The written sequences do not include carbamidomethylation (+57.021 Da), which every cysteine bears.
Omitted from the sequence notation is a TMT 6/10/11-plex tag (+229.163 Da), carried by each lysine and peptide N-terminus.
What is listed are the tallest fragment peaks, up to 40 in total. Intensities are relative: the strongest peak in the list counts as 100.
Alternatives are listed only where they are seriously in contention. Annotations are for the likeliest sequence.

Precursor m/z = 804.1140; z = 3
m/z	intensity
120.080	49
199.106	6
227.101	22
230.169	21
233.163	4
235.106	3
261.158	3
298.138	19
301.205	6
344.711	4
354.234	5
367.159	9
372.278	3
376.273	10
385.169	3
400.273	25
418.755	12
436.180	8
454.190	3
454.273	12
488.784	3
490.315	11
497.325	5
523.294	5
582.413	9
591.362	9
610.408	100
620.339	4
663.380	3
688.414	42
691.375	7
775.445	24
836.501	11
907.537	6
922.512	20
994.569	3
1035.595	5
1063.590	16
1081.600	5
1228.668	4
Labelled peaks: imm(F) (120.080), internal PT (199.106), internal PE (227.101), cleaved tag (230.169), internal FI-CO (233.163), internal SF (235.106), internal FI (261.158), internal PEA (298.138), b1 (301.205), y4(2+) (344.711), a2 (372.278), y1 (376.273), internal PEAS (385.169), b2 (400.273), y2 (490.315), b3 (497.325), a4 (582.413), y3 (591.362), b4 (610.408), y4 (688.414), y5 (775.445), b6 (836.501), b7 (907.537), y6 (922.512), b8 (994.569), y7 (1035.595), b9-H2O (1063.590), b9 (1081.600), b10 (1228.668)
Interpretation: AVPIPEASSFFIFSPTNK (confidence 99%)
Mods: only the fixed ones | Elemental formula: C109[13C]8H178N22[15N]2O30 | Mass error: -6.1 ppm | Explained intensity: 86% | Bonds covered: 16 of 17 | Precursor neutral mass: 2409.320 Da

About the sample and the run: Proteins were subjected to digestion with trypsin. Fragmentation was carried out by HCD.